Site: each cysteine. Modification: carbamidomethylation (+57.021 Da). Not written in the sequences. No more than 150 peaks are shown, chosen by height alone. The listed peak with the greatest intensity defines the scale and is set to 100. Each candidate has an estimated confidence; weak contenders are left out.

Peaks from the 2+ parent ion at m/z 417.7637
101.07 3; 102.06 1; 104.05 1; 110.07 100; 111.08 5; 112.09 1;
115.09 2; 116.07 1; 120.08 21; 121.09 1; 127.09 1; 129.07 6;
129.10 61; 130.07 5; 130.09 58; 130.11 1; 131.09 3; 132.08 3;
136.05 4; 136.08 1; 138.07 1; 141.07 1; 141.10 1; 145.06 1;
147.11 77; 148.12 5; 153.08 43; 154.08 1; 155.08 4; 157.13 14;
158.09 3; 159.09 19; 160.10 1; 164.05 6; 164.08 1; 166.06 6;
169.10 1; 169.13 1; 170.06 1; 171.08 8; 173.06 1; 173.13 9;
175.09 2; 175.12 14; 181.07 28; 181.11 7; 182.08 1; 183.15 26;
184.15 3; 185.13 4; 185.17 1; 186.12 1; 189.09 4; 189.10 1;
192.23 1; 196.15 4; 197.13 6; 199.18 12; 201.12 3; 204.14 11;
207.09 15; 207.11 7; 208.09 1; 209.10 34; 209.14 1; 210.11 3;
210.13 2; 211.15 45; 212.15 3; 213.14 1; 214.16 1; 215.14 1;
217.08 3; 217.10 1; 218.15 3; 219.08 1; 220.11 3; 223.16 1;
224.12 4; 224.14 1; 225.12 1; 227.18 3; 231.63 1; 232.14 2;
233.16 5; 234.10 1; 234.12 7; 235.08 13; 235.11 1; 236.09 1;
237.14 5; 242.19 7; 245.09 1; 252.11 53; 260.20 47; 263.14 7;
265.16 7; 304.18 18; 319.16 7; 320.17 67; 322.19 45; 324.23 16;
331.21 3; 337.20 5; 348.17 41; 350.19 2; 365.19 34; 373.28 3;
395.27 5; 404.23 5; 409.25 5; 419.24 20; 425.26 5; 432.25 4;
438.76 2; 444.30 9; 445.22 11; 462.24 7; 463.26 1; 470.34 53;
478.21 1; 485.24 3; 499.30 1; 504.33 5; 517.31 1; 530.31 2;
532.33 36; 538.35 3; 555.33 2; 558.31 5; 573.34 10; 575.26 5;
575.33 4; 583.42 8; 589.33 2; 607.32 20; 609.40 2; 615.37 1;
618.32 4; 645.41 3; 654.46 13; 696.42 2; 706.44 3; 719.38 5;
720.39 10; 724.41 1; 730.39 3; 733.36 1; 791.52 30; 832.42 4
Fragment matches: y(1) +K 147.11, y(2) +I 260.20, y(3) +I 373.28, y(4) +P 470.34, y(5) +I 583.42, y(6) +A 654.46, b(1) +[Carbamyl]-H 181.07, b(2) +A 252.11, b(3) +I 365.19, b(4) +P 462.24, b(4)++ 231.63, b(5) +I 575.33, y(1)-H2O 129.10, y(1)-NH3 130.09, y(2)-H2O 242.19, b(2)-H2O 234.10, a(1) 153.08, a(2) 224.12, a(3) 337.20, p-NH3++ 409.25, int(IPI) 324.23, int(AIPI) 395.27, imm. H 110.07, imm. H isotope 111.08, y(1)-H2O isotope 130.11, y(1)-NH3 isotope 131.09, y(1) isotope 148.12, a(1) isotope 154.08, b(1) isotope 182.08
Sequence: [Carbamyl]-HAIPIIK (0.85)
Modifications: carbamylation on the N-terminus | Chemical formula: C39H67N11O9 | Monoisotopic mass: 833.5123 Da | Mass error: +0.6 ppm | Bond coverage: 6 of 6 | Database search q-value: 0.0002 | Precursor neutral mass: 833.513 Da | Residues whose order the peaks leave open: none

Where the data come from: Taxonomy: Homo sapiens. The sample was digested using trypsin. Analysis was carried out on Q Exactive. Fragment m/z values are singly charged equivalents where a charge could be assigned, and as recorded otherwise.